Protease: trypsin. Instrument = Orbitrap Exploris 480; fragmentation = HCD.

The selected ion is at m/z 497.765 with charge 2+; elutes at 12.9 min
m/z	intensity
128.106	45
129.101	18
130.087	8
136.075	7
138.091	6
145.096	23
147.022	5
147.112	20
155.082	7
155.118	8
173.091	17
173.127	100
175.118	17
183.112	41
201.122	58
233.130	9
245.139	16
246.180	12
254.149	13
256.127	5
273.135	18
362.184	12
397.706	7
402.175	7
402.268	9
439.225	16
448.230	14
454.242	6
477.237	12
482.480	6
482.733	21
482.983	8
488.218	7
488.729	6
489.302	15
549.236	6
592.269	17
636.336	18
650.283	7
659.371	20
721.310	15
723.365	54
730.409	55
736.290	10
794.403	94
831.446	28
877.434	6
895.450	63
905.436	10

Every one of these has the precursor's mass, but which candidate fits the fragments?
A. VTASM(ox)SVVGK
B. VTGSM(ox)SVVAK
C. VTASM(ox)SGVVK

C: VTASM(ox)SGVVK. Counting the matched b and y ions gives 11 for A, 6 for B and 13 for C.

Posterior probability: 0.99
Ion assignments: 147.112 -> y1; 246.180 -> y2; 402.268 -> y4; 489.302 -> y5; 636.336 -> y6; 723.365 -> y7; 362.184 -> y7++; 794.403 -> y8; 397.706 -> y8++; 895.450 -> y9; 448.230 -> y9++; 201.122 -> b2; 650.283 -> b7; 129.101 -> y1-H2O; 130.087 -> y1-NH3; 659.371 -> y7-CH4SO; 730.409 -> y8-CH4SO; 877.434 -> y9-H2O; 439.225 -> y9-H2O++; 183.112 -> b2-H2O; 254.149 -> b3-H2O; 488.218 -> b5-H2O; 173.127 -> a2; 145.096 -> internal-TA-CO; 155.082 -> internal-TA-H2O; 173.091 -> internal-TA